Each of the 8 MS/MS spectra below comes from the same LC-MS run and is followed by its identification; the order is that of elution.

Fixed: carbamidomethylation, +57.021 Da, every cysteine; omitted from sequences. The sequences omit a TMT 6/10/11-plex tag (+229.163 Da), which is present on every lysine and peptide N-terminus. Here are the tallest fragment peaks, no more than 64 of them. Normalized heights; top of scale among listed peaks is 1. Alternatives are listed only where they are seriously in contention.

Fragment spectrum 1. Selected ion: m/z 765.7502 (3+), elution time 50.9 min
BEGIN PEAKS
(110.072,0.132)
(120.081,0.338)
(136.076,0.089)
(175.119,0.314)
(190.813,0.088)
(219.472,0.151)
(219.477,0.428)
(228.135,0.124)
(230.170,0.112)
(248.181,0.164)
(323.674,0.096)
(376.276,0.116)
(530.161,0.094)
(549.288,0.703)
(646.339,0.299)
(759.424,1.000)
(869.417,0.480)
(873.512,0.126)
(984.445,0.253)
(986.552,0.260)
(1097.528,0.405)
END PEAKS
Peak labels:
| m/z | ion |
|---|---|
| 175.119 | y1 +R |
| 869.417 | y7 |
| 984.445 | y8 +D |
| 1097.528 | y9 +L |
| 549.288 | b3 +GFD |
| 646.339 | b4 +P |
| 759.424 | b5 +L |
| 986.552 | b7 +LN |
| 228.135 | int(LN) |
| 120.081 | immonium F |
| 136.076 | immonium Y |
| 230.170 | tag ion |
Best hit: GFDPLLNLVLDGTIEYMR
Posterior probability: 0.90
Elemental formula: C102[13C]4H168N23[15N]O30S; Bond coverage: 8 of 17; Measured neutral mass: 2294.229 Da

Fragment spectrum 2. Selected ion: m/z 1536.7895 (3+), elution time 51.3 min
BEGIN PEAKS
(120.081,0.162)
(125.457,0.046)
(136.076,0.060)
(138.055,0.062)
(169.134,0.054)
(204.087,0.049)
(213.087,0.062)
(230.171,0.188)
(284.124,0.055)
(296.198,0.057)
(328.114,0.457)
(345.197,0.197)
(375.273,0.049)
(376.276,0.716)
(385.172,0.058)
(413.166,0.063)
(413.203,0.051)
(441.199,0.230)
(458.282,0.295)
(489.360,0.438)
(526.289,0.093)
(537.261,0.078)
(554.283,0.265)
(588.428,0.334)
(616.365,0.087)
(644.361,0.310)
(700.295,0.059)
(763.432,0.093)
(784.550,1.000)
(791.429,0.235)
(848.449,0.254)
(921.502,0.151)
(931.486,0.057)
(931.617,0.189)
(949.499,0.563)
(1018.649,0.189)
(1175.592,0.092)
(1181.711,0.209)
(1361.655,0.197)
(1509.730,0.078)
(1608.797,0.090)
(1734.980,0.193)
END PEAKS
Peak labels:
| m/z | ion |
|---|---|
| 376.276 | y1 +K |
| 489.360 | y2 +I |
| 588.428 | y3 +V |
| 784.550 | y5 +PV |
| 931.617 | y6 +F |
| 1018.649 | y7 +S |
| 1181.711 | y8 +Y |
| 1734.980 | y13 |
| 345.197 | b1 +D |
| 458.282 | b2 +I |
| 644.361 | b3 +W |
| 791.429 | b4 +F |
| 848.449 | b5 +G |
| 949.499 | b6 +T |
| 1175.592 | b8 +PE |
| 1361.655 | b10 +GE |
| 931.486 | b6-H2O |
| 616.365 | a3 |
| 763.432 | a4 |
| 921.502 | a6 |
| 213.087 | int(PD) |
| 284.124 | int(PEG) |
| 296.198 | int(PVV) |
| 328.114 | int(PDD) |
| 385.172 | int(GTPE) |
| 413.166 | int(PEGE) |
| 441.199 | int(PDDL) |
| 554.283 | int(PDDLL) |
| 120.081 | immonium F |
| 136.076 | immonium Y |
| 230.171 | tag ion |
Best hit: DIWFGTPEGEFVSMGVISDGNSYGVPDDLLYSFPVVIK
Posterior probability: 0.90
Elemental formula: C209[13C]8H321N43[15N]2O63S; Bond coverage: 16 of 37; Measured neutral mass: 4607.347 Da

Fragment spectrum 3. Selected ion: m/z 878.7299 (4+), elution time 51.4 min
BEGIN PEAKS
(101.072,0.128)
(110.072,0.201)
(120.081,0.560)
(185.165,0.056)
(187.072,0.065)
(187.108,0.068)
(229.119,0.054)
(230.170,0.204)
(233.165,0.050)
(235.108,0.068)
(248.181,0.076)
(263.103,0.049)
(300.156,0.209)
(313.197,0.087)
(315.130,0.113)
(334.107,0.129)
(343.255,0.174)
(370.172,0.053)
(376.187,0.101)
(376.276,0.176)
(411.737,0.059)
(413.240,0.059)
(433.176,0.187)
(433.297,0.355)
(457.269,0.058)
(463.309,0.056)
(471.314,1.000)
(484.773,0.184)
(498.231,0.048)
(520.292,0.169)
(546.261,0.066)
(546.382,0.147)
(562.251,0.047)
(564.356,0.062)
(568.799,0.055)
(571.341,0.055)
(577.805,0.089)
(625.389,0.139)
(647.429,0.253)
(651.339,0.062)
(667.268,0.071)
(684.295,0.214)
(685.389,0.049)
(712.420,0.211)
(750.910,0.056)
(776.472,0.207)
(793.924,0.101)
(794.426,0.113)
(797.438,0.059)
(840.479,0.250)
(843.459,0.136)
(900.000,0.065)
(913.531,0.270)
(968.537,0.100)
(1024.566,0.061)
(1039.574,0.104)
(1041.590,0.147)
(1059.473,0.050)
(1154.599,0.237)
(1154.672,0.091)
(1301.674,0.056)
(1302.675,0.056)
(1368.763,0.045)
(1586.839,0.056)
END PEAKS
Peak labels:
| m/z | ion |
|---|---|
| 376.276 | y1 +K |
| 433.297 | y2 +G |
| 546.382 | y3 +I |
| 647.429 | y4 +T |
| 776.472 | y5 +E |
| 913.531 | y6 +H |
| 457.269 | y6++ |
| 1041.590 | y7 +Q |
| 1154.672 | y8 +I |
| 1368.763 | y10 +DV |
| 1586.839 | y12 +SM |
| 793.924 | y12++ |
| 843.459 | y13++ +V |
| 900.000 | y14++ +I |
| 343.255 | b1 +I |
| 471.314 | b2 +Q |
| 625.389 | b4 +PG |
| 712.420 | b5 +S |
| 840.479 | b6 +Q |
| 968.537 | b7 +Q |
| 1039.574 | b8 +A |
| 1154.599 | b9 +D |
| 1301.674 | b10 +F |
| 1024.566 | y7-NH3 |
| 187.072 | int(AD) |
| 187.108 | int(VS) |
| 229.119 | int(LD) |
| 235.108 | int(DF-CO) |
| 263.103 | int(DF) |
| 300.156 | int(LDA) |
| 315.130 | int(QAD) |
| 334.107 | int(SMD) |
| 370.172 | int(QPGS) |
| 376.187 | int(DFL) |
| 413.240 | int(LDAL) |
| 433.176 | int(VSMD) |
| 498.231 | int(PGSQQ) |
| 101.072 | immonium Q |
| 110.072 | immonium H |
| 120.081 | immonium F |
| 230.170 | tag ion |
| 794.426 | y12++ iso1 |
| 1302.675 | b10 iso1 |
Best hit: IQPGSQQADFLDALIVSMDVIQHETIGK
Posterior probability: 0.99
Elemental formula: C150[13C]8H257N37[15N]2O48S; Bond coverage: 21 of 27; Measured neutral mass: 3510.890 Da

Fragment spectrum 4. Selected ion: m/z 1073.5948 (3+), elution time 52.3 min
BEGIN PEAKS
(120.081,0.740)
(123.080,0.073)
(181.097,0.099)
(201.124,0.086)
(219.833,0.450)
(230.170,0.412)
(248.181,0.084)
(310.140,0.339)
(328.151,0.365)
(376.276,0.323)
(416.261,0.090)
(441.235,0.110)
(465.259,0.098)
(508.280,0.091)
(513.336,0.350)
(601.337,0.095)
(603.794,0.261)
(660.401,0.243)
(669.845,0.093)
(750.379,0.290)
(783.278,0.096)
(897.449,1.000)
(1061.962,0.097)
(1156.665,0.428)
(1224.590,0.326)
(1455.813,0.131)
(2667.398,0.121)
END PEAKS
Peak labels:
| m/z | ion |
|---|---|
| 376.276 | y1 +K |
| 513.336 | y2 +H |
| 660.401 | y3 +F |
| 1156.665 | y8 |
| 1455.813 | y11 +AVE |
| 508.280 | b2 +MF |
| 750.379 | b4 +QN |
| 897.449 | b5 +F |
| 1224.590 | b8 +PTE |
| 465.259 | y6-NH3++ |
| 201.124 | int(LS) |
| 310.140 | int(PTE-H2O) |
| 328.151 | int(PTE) |
| 441.235 | int(PTEL) |
| 120.081 | immonium F |
| 230.170 | tag ion |
Best hit: MFQNFPTELLLSLAVEPLTANFHK
Posterior probability: 0.90
Elemental formula: C145[13C]8H238N32[15N]2O39S; Bond coverage: 9 of 23; Measured neutral mass: 3217.763 Da

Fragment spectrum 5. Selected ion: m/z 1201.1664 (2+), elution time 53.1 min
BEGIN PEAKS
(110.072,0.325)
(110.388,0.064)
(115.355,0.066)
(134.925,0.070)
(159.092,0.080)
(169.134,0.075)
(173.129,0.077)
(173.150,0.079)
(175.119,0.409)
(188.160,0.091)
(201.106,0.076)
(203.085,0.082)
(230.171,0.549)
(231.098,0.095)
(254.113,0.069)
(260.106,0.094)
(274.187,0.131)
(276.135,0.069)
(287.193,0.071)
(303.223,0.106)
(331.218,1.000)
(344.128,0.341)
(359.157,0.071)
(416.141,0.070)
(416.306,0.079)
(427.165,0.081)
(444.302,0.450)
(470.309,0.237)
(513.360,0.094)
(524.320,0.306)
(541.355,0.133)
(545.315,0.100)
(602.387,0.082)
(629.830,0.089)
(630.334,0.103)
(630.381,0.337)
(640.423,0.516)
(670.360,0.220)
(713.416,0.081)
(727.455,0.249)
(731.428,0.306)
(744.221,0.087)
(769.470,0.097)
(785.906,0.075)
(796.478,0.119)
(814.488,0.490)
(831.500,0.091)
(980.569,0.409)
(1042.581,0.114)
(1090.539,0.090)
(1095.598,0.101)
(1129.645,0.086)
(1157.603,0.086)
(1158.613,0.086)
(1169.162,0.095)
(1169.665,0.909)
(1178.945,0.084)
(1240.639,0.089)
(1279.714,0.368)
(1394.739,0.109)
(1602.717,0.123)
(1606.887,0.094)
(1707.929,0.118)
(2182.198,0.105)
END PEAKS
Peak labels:
| m/z | ion |
|---|---|
| 175.119 | y1 +R |
| 274.187 | y2 +V |
| 470.309 | y4 +PV |
| 769.470 | y6 +WL |
| 331.218 | b1 +T |
| 444.302 | b2 +L |
| 630.381 | b3 +W |
| 731.428 | b4 +T |
| 1129.645 | b8 |
| 980.569 | y8-CH4SO |
| 1095.598 | y9-CH4SO |
| 1279.714 | y11-CH4SO |
| 1394.739 | y12-CH4SO |
| 1606.887 | y14-CH4SO |
| 713.416 | b4-H2O |
| 303.223 | a1 |
| 416.306 | a2 |
| 602.387 | a3 |
| 1169.162 | p-CH4SO++ |
| 159.092 | immonium W |
| 230.171 | tag ion |
Best hit: TLWTVLDAIDQM[+15.9949]WLPVVR
Posterior probability: 0.99
Elemental formula: C109[13C]4H178N25[15N]O29S; Bond coverage: 9 of 17; Measured neutral mass: 2400.318 Da

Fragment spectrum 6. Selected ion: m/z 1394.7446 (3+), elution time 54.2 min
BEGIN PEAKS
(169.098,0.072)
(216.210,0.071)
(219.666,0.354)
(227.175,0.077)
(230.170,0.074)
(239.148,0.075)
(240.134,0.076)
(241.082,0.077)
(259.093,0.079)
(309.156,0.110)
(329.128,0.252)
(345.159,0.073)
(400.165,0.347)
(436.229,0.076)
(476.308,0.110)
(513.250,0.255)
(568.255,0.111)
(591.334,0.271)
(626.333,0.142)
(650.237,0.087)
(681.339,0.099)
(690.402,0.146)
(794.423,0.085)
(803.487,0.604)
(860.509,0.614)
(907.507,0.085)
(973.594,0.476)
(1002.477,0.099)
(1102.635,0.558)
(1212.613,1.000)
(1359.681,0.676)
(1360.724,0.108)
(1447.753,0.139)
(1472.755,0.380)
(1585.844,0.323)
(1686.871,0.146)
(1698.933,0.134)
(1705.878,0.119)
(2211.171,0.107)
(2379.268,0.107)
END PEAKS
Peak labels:
| m/z | ion |
|---|---|
| 436.229 | y3 +NFR |
| 1002.477 | y8 |
| 1212.613 | y10 +PL |
| 1359.681 | y11 +F |
| 1472.755 | y12 +L |
| 1585.844 | y13 +L |
| 1698.933 | y14 +L |
| 2211.171 | y19 |
| 2379.268 | y21 +PA |
| 476.308 | b2 +FV |
| 591.334 | b3 +D |
| 690.402 | b4 +V |
| 803.487 | b5 +L |
| 860.509 | b6 +G |
| 973.594 | b7 +L |
| 1102.635 | b8 +E |
| 1360.724 | b10 +EE |
| 1447.753 | b11 +S |
| 1686.871 | b14-H2O |
| 169.098 | int(PA) |
| 227.175 | int(LL) |
| 240.134 | int(APA) |
| 241.082 | int(EE-H2O) |
| 259.093 | int(EE) |
| 329.128 | int(PAC) |
| 345.159 | int(CAL) |
| 400.165 | int(APAC) |
| 513.250 | int(PACAL) |
| 568.255 | int(PAPACA) |
| 626.333 | int(PACALL) |
| 230.170 | tag ion |
Best hit: FVDVLGLEEESLGSVPAPACALLLLFPLTAQHENFR
Posterior probability: 0.99
Elemental formula: C189[13C]4H302N45[15N]O55S; Bond coverage: 18 of 35; Measured neutral mass: 4181.212 Da

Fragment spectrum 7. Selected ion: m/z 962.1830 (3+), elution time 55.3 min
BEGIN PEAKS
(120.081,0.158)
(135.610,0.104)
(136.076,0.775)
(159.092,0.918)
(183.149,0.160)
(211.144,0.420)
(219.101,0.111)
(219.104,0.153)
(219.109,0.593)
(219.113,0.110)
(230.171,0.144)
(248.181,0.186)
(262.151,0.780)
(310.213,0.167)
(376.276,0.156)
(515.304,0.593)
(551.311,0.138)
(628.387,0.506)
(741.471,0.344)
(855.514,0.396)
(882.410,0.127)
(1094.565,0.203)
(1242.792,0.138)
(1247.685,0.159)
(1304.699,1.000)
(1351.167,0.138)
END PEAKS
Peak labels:
| m/z | ion |
|---|---|
| 262.151 | y2 +SR |
| 882.410 | y7 |
| 1094.565 | y9 +VI |
| 1304.699 | y11 +PI |
| 515.304 | b3 +AVD |
| 628.387 | b4 +L |
| 741.471 | b5 +L |
| 855.514 | b6 +N |
| 1247.685 | b9 +YTQ |
| 183.149 | int(PI-CO) |
| 211.144 | int(PI) |
| 310.213 | int(PIV) |
| 120.081 | immonium F |
| 136.076 | immonium Y |
| 159.092 | immonium W |
| 230.171 | tag ion |
Best hit: AVDLLNYTQWFPIVIFFNPDSR
Posterior probability: 0.90
Elemental formula: C136[13C]4H203N30[15N]O35; Bond coverage: 9 of 21; Measured neutral mass: 2883.527 Da

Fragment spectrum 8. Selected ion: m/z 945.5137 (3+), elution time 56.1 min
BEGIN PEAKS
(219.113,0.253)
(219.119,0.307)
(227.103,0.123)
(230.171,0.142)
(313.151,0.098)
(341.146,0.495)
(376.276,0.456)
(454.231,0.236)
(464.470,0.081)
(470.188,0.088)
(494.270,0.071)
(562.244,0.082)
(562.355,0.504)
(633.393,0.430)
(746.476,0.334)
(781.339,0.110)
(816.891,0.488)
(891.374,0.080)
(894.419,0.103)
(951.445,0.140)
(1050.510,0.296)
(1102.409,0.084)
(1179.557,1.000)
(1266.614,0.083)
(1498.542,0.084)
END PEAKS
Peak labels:
| m/z | ion |
|---|---|
| 376.276 | y1 +K |
| 562.355 | y2 +W |
| 633.393 | y3 +A |
| 746.476 | y4 +L |
| 781.339 | b4 |
| 894.419 | b5 +I |
| 951.445 | b6 +G |
| 1050.510 | b7 +V |
| 1179.557 | b8 +E |
| 227.103 | int(EP) |
| 341.146 | int(PEN) |
| 454.231 | int(PENI) |
| 470.188 | int(EPEN) |
| 230.171 | tag ion |
Best hit: FCEDIGVEPENIIMLVLAWK
Posterior probability: 0.90
Elemental formula: C125[13C]8H210N26[15N]2O35S2; Bond coverage: 9 of 19; Measured neutral mass: 2833.519 Da

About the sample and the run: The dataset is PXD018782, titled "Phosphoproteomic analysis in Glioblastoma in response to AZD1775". The sample is from Homo sapiens. The protease used was trypsin. The experiment used HCD for fragmentation.